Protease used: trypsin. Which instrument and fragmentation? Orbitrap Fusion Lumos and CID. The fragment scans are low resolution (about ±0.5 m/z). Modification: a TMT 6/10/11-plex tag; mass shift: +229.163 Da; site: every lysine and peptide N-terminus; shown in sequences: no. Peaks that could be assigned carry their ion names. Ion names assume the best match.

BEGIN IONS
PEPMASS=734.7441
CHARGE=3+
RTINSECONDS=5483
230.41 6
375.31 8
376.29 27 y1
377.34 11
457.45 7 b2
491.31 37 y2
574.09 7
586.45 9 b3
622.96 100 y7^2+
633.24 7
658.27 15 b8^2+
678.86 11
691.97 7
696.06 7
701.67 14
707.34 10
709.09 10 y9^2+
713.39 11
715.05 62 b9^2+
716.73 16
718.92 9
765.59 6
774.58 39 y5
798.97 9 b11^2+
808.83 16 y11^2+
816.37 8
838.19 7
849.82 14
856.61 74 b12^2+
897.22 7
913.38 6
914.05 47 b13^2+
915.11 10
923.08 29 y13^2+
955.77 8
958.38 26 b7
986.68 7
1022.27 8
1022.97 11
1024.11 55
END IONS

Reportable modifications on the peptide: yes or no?
No modification to report.

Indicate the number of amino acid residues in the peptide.
It has 14 residues.

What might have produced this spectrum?
1. QVEEAGDKLPADDK - confident, 99%

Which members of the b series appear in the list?
b2, b3, b7, b8, b9, b11, b12 and b13.

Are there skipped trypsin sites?
1 missed, following K8.

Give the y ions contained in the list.
y1, y2, y5, y7, y9, y11 and y13.